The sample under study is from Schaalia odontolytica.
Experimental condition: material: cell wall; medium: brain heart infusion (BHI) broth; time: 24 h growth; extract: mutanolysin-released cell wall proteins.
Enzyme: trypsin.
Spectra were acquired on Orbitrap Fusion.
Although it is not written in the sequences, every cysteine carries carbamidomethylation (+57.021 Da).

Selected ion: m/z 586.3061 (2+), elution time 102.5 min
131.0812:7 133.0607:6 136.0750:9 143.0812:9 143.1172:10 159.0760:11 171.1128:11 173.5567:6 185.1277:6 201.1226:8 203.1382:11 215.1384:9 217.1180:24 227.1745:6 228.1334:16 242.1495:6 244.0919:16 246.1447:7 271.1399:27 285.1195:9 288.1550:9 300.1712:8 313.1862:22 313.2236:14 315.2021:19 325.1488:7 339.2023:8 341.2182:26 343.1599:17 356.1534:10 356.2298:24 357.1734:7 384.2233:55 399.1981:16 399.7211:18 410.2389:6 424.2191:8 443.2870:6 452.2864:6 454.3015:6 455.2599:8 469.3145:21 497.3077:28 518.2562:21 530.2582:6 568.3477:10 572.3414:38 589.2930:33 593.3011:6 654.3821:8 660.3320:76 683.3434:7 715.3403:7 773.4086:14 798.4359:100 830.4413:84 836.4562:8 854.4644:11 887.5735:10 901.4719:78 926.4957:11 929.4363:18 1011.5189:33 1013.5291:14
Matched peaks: a2+ (131.0812) | b2+ (159.0760) | b4-H2O+ (285.1195) | b5-H2O+ (356.1534) | y4-H2O+ (356.2298) | y8++ (399.7211) | y6+ (572.3414) | y8+ (798.4359) | y10+ (926.4957) | y11+ (1013.5291)
Peptide call: SASGAPEPTVAGK, probability 55%